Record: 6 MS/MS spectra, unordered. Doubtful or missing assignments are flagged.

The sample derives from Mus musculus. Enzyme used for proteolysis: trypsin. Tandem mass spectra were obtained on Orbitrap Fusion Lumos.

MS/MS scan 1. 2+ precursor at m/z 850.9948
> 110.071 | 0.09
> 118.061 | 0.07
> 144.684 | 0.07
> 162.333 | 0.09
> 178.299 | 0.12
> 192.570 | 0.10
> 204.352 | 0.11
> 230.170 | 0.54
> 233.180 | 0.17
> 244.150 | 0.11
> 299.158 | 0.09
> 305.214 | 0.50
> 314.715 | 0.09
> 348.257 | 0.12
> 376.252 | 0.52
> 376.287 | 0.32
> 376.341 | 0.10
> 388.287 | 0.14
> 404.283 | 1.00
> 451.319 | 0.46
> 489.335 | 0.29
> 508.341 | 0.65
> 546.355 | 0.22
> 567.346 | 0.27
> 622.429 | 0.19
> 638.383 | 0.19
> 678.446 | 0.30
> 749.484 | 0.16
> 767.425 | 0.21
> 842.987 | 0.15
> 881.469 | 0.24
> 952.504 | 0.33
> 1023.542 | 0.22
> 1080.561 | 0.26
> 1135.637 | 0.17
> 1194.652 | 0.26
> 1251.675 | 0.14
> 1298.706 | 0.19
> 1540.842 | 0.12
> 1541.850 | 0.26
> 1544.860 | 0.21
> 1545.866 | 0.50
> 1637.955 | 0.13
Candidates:
1. [+304.2071]-VYAENAAGIGK[+304.2071] (prob. 0.99)
Mass error: -0.2 ppm
Species: Mus musculus
Neutral mass: 1699.975 Da
Explained peaks:
> 110.071 | 0.09 (?)
> 118.061 | 0.07 (?)
> 144.684 | 0.07 (?)
> 162.333 | 0.09 (?)
> 178.299 | 0.12 (?)
> 192.570 | 0.10 (?)
> 204.352 | 0.11 (?)
> 230.170 | 0.54 (?)
> 233.180 | 0.17 (?)
> 244.150 | 0.11 (?)
> 299.158 | 0.09 (?)
> 305.214 | 0.50 (whole tag)
> 314.715 | 0.09 (?)
> 348.257 | 0.12 (?)
> 376.252 | 0.52 (?)
> 376.287 | 0.32 (a1)
> 376.341 | 0.10 (?)
> 388.287 | 0.14 (?)
> 404.283 | 1.00 (b1)
> 451.319 | 0.46 (y1)
> 489.335 | 0.29 (?)
> 508.341 | 0.65 (y2)
> 546.355 | 0.22 (?)
> 567.346 | 0.27 (b2)
> 622.429 | 0.19 (?)
> 638.383 | 0.19 (b3)
> 678.446 | 0.30 (y4)
> 749.484 | 0.16 (y5)
> 767.425 | 0.21 (b4)
> 842.987 | 0.15 (?)
> 881.469 | 0.24 (b5)
> 952.504 | 0.33 (b6)
> 1023.542 | 0.22 (b7)
> 1080.561 | 0.26 (b8)
> 1135.637 | 0.17 (?)
> 1194.652 | 0.26 (?)
> 1251.675 | 0.14 (?)
> 1298.706 | 0.19 (?)
> 1540.842 | 0.12 (?)
> 1541.850 | 0.26 (?)
> 1544.860 | 0.21 (?)
> 1545.866 | 0.50 (?)
> 1637.955 | 0.13 (?)

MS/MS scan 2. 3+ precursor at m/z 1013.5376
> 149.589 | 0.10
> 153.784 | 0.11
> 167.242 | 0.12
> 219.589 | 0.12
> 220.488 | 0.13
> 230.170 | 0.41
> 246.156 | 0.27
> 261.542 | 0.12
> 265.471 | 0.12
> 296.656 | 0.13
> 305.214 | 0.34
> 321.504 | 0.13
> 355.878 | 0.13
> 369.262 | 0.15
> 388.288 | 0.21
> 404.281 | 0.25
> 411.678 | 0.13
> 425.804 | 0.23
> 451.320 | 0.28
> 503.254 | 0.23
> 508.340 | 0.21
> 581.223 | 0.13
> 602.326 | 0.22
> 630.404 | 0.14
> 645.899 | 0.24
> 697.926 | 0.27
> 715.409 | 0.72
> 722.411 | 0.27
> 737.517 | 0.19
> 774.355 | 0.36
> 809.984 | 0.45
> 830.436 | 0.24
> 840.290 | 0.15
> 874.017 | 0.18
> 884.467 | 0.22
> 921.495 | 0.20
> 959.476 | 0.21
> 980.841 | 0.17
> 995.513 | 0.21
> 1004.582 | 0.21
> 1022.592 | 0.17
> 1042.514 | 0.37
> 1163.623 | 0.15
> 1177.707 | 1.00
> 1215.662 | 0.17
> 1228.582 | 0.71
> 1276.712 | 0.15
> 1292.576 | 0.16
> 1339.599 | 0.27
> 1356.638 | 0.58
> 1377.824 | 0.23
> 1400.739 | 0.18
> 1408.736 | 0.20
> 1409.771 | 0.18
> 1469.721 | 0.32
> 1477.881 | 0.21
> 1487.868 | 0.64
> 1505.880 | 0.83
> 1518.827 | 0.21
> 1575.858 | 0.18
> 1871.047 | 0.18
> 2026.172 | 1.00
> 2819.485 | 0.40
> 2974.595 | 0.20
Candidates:
1. [+304.2071]-K[+304.2071]LETD[-18.0106]ISQIQGEM[+15.9949]EDIVQEAR (prob. 0.40)
2. [+304.2071]-K[+304.2071]LE[-18.0106]TDISQIQGEM[+15.9949]EDIVQEAR (prob. 0.35)
3. [+304.2071]-K[+304.2071]LET[-18.0106]DISQIQGEM[+15.9949]EDIVQEAR (prob. 0.15)
Neutral mass: 3037.591 Da
Explained peaks under the best match:
> 149.589 | 0.10 (?)
> 153.784 | 0.11 (?)
> 167.242 | 0.12 (?)
> 219.589 | 0.12 (?)
> 220.488 | 0.13 (?)
> 230.170 | 0.41 (?)
> 246.156 | 0.27 (y2)
> 261.542 | 0.12 (?)
> 265.471 | 0.12 (?)
> 296.656 | 0.13 (?)
> 305.214 | 0.34 (whole tag)
> 321.504 | 0.13 (?)
> 355.878 | 0.13 (?)
> 369.262 | 0.15 (b1 2+)
> 388.288 | 0.21 (?)
> 404.281 | 0.25 (?)
> 411.678 | 0.13 (?)
> 425.804 | 0.23 (b2 2+)
> 451.320 | 0.28 (?)
> 503.254 | 0.23 (y4)
> 508.340 | 0.21 (?)
> 581.223 | 0.13 (?)
> 602.326 | 0.22 (y5)
> 630.404 | 0.14 (?)
> 645.899 | 0.24 (b6 2+)
> 697.926 | 0.27 (?)
> 715.409 | 0.72 (y6)
> 722.411 | 0.27 (?)
> 737.517 | 0.19 (b1)
> 774.355 | 0.36 (?)
> 809.984 | 0.45 (b9 2+)
> 830.436 | 0.24 (y7)
> 840.290 | 0.15 (?)
> 874.017 | 0.18 (b10 2+)
> 884.467 | 0.22 (?)
> 921.495 | 0.20 (?)
> 959.476 | 0.21 (y8)
> 980.841 | 0.17 (?)
> 995.513 | 0.21 (?)
> 1004.582 | 0.21 (?)
> 1022.592 | 0.17 (?)
> 1042.514 | 0.37 (y9-CH4SO)
> 1163.623 | 0.15 (?)
> 1177.707 | 1.00 (b5)
> 1215.662 | 0.17 (?)
> 1228.582 | 0.71 (y11-CH4SO)
> 1276.712 | 0.15 (?)
> 1292.576 | 0.16 (y11)
> 1339.599 | 0.27 (?)
> 1356.638 | 0.58 (y12-CH4SO)
> 1377.824 | 0.23 (b7)
> 1400.739 | 0.18 (?)
> 1408.736 | 0.20 (?)
> 1409.771 | 0.18 (?)
> 1469.721 | 0.32 (y13-CH4SO)
> 1477.881 | 0.21 (a8)
> 1487.868 | 0.64 (b8-H2O)
> 1505.880 | 0.83 (b8)
> 1518.827 | 0.21 (?)
> 1575.858 | 0.18 (?)
> 1871.047 | 0.18 (?)
> 2026.172 | 1.00 (?)
> 2819.485 | 0.40 (?)
> 2974.595 | 0.20 (?)

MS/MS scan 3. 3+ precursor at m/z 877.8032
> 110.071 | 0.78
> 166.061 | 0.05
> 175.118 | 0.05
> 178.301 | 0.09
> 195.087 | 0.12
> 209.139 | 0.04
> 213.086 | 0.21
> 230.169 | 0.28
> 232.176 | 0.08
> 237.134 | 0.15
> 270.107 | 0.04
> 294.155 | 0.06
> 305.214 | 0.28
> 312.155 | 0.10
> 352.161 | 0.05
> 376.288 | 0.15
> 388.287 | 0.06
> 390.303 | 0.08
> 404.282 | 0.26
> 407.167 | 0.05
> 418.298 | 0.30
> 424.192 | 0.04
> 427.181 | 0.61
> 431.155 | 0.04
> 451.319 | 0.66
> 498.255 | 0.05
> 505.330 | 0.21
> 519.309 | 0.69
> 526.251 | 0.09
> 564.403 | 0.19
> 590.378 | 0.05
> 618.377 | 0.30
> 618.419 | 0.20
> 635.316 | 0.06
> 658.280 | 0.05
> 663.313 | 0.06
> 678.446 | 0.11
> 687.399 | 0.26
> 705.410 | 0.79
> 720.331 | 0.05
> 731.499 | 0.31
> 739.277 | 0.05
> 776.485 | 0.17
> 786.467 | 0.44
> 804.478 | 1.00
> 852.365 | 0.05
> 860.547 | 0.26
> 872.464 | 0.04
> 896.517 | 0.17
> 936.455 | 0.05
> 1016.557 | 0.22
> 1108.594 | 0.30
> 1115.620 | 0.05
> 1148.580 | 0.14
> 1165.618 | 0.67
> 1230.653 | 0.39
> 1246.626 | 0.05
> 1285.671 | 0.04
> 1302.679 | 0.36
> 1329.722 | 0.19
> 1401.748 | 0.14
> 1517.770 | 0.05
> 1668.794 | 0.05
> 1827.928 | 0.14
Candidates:
1. [+304.2071]-VDVSVPDVDVHGPDW[+31.9898]NLK[+304.2071] (prob. 0.90)
Mass error: +1.5 ppm
Species: Mus musculus
Neutral mass: 2630.388 Da
Explained peaks:
> 110.071 | 0.78 (immonium H)
> 166.061 | 0.05 (?)
> 175.118 | 0.05 (?)
> 178.301 | 0.09 (?)
> 195.087 | 0.12 (int(HG))
> 209.139 | 0.04 (int(VH-CO))
> 213.086 | 0.21 (int(PD))
> 230.169 | 0.28 (?)
> 232.176 | 0.08 (?)
> 237.134 | 0.15 (int(VH))
> 270.107 | 0.04 (int(GPD))
> 294.155 | 0.06 (int(VHG))
> 305.214 | 0.28 (whole tag)
> 312.155 | 0.10 (int(VPD))
> 352.161 | 0.05 (int(DVH))
> 376.288 | 0.15 (a1)
> 388.287 | 0.06 (?)
> 390.303 | 0.08 (?)
> 404.282 | 0.26 (b1)
> 407.167 | 0.05 (int(HGPD))
> 418.298 | 0.30 (?)
> 424.192 | 0.04 (?)
> 427.181 | 0.61 (int(PDVD))
> 431.155 | 0.04 (int(PDW[+31.9898]))
> 451.319 | 0.66 (y1)
> 498.255 | 0.05 (?)
> 505.330 | 0.21 (?)
> 519.309 | 0.69 (b2)
> 526.251 | 0.09 (int(PDVDV))
> 564.403 | 0.19 (y2)
> 590.378 | 0.05 (a3)
> 618.377 | 0.30 (b3)
> 618.419 | 0.20 (?)
> 635.316 | 0.06 (?)
> 658.280 | 0.05 (int(PDW[+31.9898]NL))
> 663.313 | 0.06 (int(PDVDVH))
> 678.446 | 0.11 (y3)
> 687.399 | 0.26 (b4-H2O)
> 705.410 | 0.79 (b4)
> 720.331 | 0.05 (?)
> 731.499 | 0.31 (?)
> 739.277 | 0.05 (?)
> 776.485 | 0.17 (a5)
> 786.467 | 0.44 (b5-H2O)
> 804.478 | 1.00 (b5)
> 852.365 | 0.05 (?)
> 860.547 | 0.26 (?)
> 872.464 | 0.04 (?)
> 896.517 | 0.17 (y4)
> 936.455 | 0.05 (?)
> 1016.557 | 0.22 (b7)
> 1108.594 | 0.30 (y6)
> 1115.620 | 0.05 (b8)
> 1148.580 | 0.14 (y7-NH3)
> 1165.618 | 0.67 (y7)
> 1230.653 | 0.39 (b9)
> 1246.626 | 0.05 (?)
> 1285.671 | 0.04 (?)
> 1302.679 | 0.36 (y8)
> 1329.722 | 0.19 (b10)
> 1401.748 | 0.14 (y9)
> 1517.770 | 0.05 (?)
> 1668.794 | 0.05 (?)
> 1827.928 | 0.14 (y13)

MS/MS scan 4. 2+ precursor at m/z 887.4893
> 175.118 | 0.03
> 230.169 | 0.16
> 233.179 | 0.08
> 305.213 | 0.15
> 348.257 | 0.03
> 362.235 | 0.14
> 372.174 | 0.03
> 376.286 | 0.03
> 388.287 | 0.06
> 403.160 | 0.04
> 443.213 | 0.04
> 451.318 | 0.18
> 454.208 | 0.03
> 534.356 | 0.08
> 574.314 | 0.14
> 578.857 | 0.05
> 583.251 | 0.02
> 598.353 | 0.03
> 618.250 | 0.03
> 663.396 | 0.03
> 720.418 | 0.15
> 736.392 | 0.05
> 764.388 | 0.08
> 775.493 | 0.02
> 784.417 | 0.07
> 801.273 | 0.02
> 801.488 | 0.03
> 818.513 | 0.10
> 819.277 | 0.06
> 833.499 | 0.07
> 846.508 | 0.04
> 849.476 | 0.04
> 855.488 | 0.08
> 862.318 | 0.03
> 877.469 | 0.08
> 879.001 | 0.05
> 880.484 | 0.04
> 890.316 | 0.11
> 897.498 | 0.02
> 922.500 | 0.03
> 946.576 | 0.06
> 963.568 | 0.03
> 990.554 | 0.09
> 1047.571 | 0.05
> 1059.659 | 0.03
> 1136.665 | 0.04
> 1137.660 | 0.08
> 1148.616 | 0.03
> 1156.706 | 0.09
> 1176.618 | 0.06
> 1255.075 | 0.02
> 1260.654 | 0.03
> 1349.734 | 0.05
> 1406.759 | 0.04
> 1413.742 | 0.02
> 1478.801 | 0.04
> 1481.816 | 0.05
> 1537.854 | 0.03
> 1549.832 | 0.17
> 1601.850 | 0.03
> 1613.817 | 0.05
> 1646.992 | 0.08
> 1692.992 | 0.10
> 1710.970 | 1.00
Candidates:
1. [+304.2071]-GPDW[+3.9949]ILGEM[+15.9949]K[+304.2071] (prob. 0.90)
Mass error: +0.7 ppm
Species: Mus musculus
Neutral mass: 1772.964 Da
Explained peaks:
> 175.118 | 0.03 (?)
> 230.169 | 0.16 (?)
> 233.179 | 0.08 (?)
> 305.213 | 0.15 (whole tag)
> 348.257 | 0.03 (?)
> 362.235 | 0.14 (b1)
> 372.174 | 0.03 (?)
> 376.286 | 0.03 (?)
> 388.287 | 0.06 (?)
> 403.160 | 0.04 (int(PDW[+3.9949]))
> 443.213 | 0.04 (?)
> 451.318 | 0.18 (y1)
> 454.208 | 0.03 (?)
> 534.356 | 0.08 (y2-CH4SO)
> 574.314 | 0.14 (b3)
> 578.857 | 0.05 (?)
> 583.251 | 0.02 (?)
> 598.353 | 0.03 (y2)
> 618.250 | 0.03 (?)
> 663.396 | 0.03 (y3-CH4SO)
> 720.418 | 0.15 (y4-CH4SO)
> 736.392 | 0.05 (a4)
> 764.388 | 0.08 (b4)
> 775.493 | 0.02 (?)
> 784.417 | 0.07 (y4)
> 801.273 | 0.02 (?)
> 801.488 | 0.03 (?)
> 818.513 | 0.10 (?)
> 819.277 | 0.06 (?)
> 833.499 | 0.07 (y5-CH4SO)
> 846.508 | 0.04 (?)
> 849.476 | 0.04 (a5)
> 855.488 | 0.08 (parent-CH4SO 2+)
> 862.318 | 0.03 (?)
> 877.469 | 0.08 (b5)
> 879.001 | 0.05 (?)
> 880.484 | 0.04 (?)
> 890.316 | 0.11 (?)
> 897.498 | 0.02 (y5)
> 922.500 | 0.03 (?)
> 946.576 | 0.06 (?)
> 963.568 | 0.03 (?)
> 990.554 | 0.09 (b6)
> 1047.571 | 0.05 (b7)
> 1059.659 | 0.03 (?)
> 1136.665 | 0.04 (y7-CH4SO)
> 1137.660 | 0.08 (?)
> 1148.616 | 0.03 (a8)
> 1156.706 | 0.09 (?)
> 1176.618 | 0.06 (b8)
> 1255.075 | 0.02 (?)
> 1260.654 | 0.03 (?)
> 1349.734 | 0.05 (?)
> 1406.759 | 0.04 (?)
> 1413.742 | 0.02 (?)
> 1478.801 | 0.04 (?)
> 1481.816 | 0.05 (?)
> 1537.854 | 0.03 (?)
> 1549.832 | 0.17 (?)
> 1601.850 | 0.03 (?)
> 1613.817 | 0.05 (?)
> 1646.992 | 0.08 (?)
> 1692.992 | 0.10 (?)
> 1710.970 | 1.00 (?)

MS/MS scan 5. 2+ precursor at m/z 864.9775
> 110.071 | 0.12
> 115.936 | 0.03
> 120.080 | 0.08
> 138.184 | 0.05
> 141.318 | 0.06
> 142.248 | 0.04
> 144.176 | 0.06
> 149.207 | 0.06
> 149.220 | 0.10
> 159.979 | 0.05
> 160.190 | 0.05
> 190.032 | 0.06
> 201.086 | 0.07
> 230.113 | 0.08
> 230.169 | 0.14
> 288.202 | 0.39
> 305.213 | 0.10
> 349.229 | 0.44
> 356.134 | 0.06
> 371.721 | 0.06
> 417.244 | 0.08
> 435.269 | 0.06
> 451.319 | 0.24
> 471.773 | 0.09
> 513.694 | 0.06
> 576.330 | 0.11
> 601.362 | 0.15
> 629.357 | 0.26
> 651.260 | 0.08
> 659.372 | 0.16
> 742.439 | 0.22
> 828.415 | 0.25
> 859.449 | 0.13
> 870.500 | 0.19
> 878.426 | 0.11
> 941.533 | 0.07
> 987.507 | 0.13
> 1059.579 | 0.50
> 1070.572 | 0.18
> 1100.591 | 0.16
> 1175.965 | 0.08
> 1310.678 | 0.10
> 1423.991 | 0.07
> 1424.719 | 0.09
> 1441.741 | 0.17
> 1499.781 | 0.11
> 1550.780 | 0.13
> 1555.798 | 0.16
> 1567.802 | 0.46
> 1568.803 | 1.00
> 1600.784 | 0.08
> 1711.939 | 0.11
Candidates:
1. [+304.2071]-NN[-17.0265]LLQAELEELR (prob. 0.50)
2. [+304.2071]-N[-17.0265]NLLQAELEELR (prob. 0.25)
Neutral mass: 1727.940 Da
Explained peaks under the best match:
> 110.071 | 0.12 (?)
> 115.936 | 0.03 (?)
> 120.080 | 0.08 (?)
> 138.184 | 0.05 (?)
> 141.318 | 0.06 (?)
> 142.248 | 0.04 (?)
> 144.176 | 0.06 (?)
> 149.207 | 0.06 (?)
> 149.220 | 0.10 (?)
> 159.979 | 0.05 (?)
> 160.190 | 0.05 (?)
> 190.032 | 0.06 (?)
> 201.086 | 0.07 (?)
> 230.113 | 0.08 (?)
> 230.169 | 0.14 (?)
> 288.202 | 0.39 (y2)
> 305.213 | 0.10 (whole tag)
> 349.229 | 0.44 (?)
> 356.134 | 0.06 (?)
> 371.721 | 0.06 (?)
> 417.244 | 0.08 (y3)
> 435.269 | 0.06 (?)
> 451.319 | 0.24 (?)
> 471.773 | 0.09 (?)
> 513.694 | 0.06 (?)
> 576.330 | 0.11 (?)
> 601.362 | 0.15 (a3)
> 629.357 | 0.26 (b3)
> 651.260 | 0.08 (?)
> 659.372 | 0.16 (y5)
> 742.439 | 0.22 (b4)
> 828.415 | 0.25 (?)
> 859.449 | 0.13 (y7)
> 870.500 | 0.19 (b5)
> 878.426 | 0.11 (?)
> 941.533 | 0.07 (b6)
> 987.507 | 0.13 (y8)
> 1059.579 | 0.50 (?)
> 1070.572 | 0.18 (b7)
> 1100.591 | 0.16 (y9)
> 1175.965 | 0.08 (?)
> 1310.678 | 0.10 (?)
> 1423.991 | 0.07 (?)
> 1424.719 | 0.09 (b10-NH3)
> 1441.741 | 0.17 (b10)
> 1499.781 | 0.11 (?)
> 1550.780 | 0.13 (?)
> 1555.798 | 0.16 (?)
> 1567.802 | 0.46 (?)
> 1568.803 | 1.00 (?)
> 1600.784 | 0.08 (?)
> 1711.939 | 0.11 (?)

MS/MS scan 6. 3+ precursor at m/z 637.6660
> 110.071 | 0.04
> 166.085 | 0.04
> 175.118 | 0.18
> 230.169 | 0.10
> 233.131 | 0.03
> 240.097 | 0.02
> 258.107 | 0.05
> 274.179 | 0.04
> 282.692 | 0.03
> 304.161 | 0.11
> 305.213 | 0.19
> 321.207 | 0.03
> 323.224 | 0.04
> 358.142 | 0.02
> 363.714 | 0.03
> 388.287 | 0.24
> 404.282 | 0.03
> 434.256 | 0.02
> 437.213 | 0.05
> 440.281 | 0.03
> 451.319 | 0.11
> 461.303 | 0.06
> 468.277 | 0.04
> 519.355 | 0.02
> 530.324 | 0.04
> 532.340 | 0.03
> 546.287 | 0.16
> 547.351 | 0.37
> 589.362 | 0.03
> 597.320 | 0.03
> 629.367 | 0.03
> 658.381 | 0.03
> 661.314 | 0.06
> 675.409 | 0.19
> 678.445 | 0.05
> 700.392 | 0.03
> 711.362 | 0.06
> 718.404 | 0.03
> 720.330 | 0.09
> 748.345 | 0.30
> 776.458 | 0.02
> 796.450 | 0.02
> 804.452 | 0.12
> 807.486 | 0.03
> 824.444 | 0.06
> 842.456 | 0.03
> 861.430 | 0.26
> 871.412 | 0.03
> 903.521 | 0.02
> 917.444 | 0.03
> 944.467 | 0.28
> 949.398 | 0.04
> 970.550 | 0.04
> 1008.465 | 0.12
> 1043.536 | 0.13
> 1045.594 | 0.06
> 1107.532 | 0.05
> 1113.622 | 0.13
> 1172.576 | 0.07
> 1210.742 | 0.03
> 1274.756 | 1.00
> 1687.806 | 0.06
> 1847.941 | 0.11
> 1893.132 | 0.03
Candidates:
1. NK[+304.2071]QEVM[+15.9949]ISDLEER (prob. 0.99)
Mass error: +1.1 ppm
Species: Mus musculus
Neutral mass: 1909.976 Da
Explained peaks:
> 110.071 | 0.04 (?)
> 166.085 | 0.04 (?)
> 175.118 | 0.18 (y1)
> 230.169 | 0.10 (?)
> 233.131 | 0.03 (?)
> 240.097 | 0.02 (?)
> 258.107 | 0.05 (?)
> 274.179 | 0.04 (b2 2+)
> 282.692 | 0.03 (?)
> 304.161 | 0.11 (y2)
> 305.213 | 0.19 (whole tag)
> 321.207 | 0.03 (?)
> 323.224 | 0.04 (?)
> 358.142 | 0.02 (?)
> 363.714 | 0.03 (?)
> 388.287 | 0.24 (?)
> 404.282 | 0.03 (?)
> 434.256 | 0.02 (?)
> 437.213 | 0.05 (?)
> 440.281 | 0.03 (?)
> 451.319 | 0.11 (?)
> 461.303 | 0.06 (?)
> 468.277 | 0.04 (?)
> 519.355 | 0.02 (a2)
> 530.324 | 0.04 (b2-NH3)
> 532.340 | 0.03 (?)
> 546.287 | 0.16 (y4)
> 547.351 | 0.37 (b2)
> 589.362 | 0.03 (?)
> 597.320 | 0.03 (?)
> 629.367 | 0.03 (?)
> 658.381 | 0.03 (b3-NH3)
> 661.314 | 0.06 (y5)
> 675.409 | 0.19 (b3)
> 678.445 | 0.05 (?)
> 700.392 | 0.03 (?)
> 711.362 | 0.06 (?)
> 718.404 | 0.03 (?)
> 720.330 | 0.09 (?)
> 748.345 | 0.30 (y6)
> 776.458 | 0.02 (a4)
> 796.450 | 0.02 (?)
> 804.452 | 0.12 (b4)
> 807.486 | 0.03 (?)
> 824.444 | 0.06 (?)
> 842.456 | 0.03 (?)
> 861.430 | 0.26 (y7)
> 871.412 | 0.03 (?)
> 903.521 | 0.02 (b5)
> 917.444 | 0.03 (?)
> 944.467 | 0.28 (y8-CH4SO)
> 949.398 | 0.04 (?)
> 970.550 | 0.04 (?)
> 1008.465 | 0.12 (y8)
> 1043.536 | 0.13 (y9-CH4SO)
> 1045.594 | 0.06 (?)
> 1107.532 | 0.05 (y9)
> 1113.622 | 0.13 (?)
> 1172.576 | 0.07 (y10-CH4SO)
> 1210.742 | 0.03 (?)
> 1274.756 | 1.00 (?)
> 1687.806 | 0.06 (?)
> 1847.941 | 0.11 (?)
> 1893.132 | 0.03 (?)